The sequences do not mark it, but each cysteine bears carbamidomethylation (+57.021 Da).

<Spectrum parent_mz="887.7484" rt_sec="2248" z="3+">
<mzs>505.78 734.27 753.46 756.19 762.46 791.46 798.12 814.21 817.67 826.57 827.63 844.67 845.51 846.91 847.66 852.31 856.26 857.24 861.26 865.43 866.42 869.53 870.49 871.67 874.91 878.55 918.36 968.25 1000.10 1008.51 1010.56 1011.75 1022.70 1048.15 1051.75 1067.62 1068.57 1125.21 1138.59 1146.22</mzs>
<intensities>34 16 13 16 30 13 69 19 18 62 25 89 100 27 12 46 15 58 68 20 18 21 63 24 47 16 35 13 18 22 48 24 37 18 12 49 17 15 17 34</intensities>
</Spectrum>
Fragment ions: 1010.56 = y11, 1067.62 = y12 +G, 1138.59 = y13 +A, 756.19 = y17^2, 918.36 = y21^2, 845.51 = y28^3, 762.46 = b17^2, 798.12 = b18^2 +A, 826.57 = b19^2 +G, 874.91 = b20^2 +P, 753.46 = b17-18^2, 817.67 = b19-18^2, 1011.75 = y11 13C, 1068.57 = y12 13C
Putative IDs: {"GAP[Oxidation]GDRGEAGPP[Oxidation]GPAGFAGPP[Oxidation]GADGQPGAK": "15%", "GAP[Oxidation]GDRGEAGPP[Oxidation]GPAGFAGPPGADGQP[Oxidation]GAK": "15%"}
The fragments leave the site open.
Measured neutral mass: 2660.223 Da

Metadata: The origin of the sample is Mus musculus. Soleus muscle proteins, apparently split into soluble and insoluble fractions, tryptic digestion, LC-MS/MS data-dependent acquisition on LTQ Orbitrap Elite; Mascot search against UniProt, 1% FDR; label-free quantification in Progenesis. The sample: strain: C57BL/6J; material: soleus muscle; treatment: hindlimb unloading. Digestion of the proteins employed trypsin. MS used: LTQ Orbitrap Elite. Fragment m/z values are accurate only to about 0.5.